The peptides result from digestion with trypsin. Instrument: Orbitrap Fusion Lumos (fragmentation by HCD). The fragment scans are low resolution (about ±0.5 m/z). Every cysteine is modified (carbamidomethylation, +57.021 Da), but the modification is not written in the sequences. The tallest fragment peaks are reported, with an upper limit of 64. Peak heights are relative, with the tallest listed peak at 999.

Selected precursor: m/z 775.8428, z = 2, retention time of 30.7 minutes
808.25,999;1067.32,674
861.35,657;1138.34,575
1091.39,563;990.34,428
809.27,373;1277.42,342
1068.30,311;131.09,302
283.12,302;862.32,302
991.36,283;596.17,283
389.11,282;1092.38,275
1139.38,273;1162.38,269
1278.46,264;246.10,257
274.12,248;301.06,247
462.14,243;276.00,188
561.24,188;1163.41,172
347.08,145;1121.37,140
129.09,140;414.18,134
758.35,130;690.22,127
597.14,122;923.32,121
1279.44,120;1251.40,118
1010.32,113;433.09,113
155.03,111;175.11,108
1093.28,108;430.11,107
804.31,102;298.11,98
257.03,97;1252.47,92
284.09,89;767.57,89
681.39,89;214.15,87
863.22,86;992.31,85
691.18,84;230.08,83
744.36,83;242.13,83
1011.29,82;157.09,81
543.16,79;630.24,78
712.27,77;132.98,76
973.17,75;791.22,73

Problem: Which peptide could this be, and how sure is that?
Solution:
  LCDATEGNEVSEAR | confident

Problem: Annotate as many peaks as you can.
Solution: 157.09 y1-H2O, 175.11 y1, 246.10 y2 or a2, 274.12 b2, 389.11 b3, 462.14 y4, 543.16 b5-H2O, 561.24 y5 or b5, 630.24 y12-H2O 2+, 690.22 b6 or y6, 804.31 y7, 861.35 y8, 862.32 y8 M+1, 973.17 b9-NH3, 990.34 y9 or b9, 1091.39 y10, 1092.38 y10 M+1, 1162.38 y11, 1163.41 y11 M+1, 1277.42 y12, 1278.46 y12 M+1

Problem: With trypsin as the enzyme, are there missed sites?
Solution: Count: 0.

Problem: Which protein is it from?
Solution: Uncharacterized protein (A0A913WQJ2), residues 685 to 698.

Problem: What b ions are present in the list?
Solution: b2 and b3.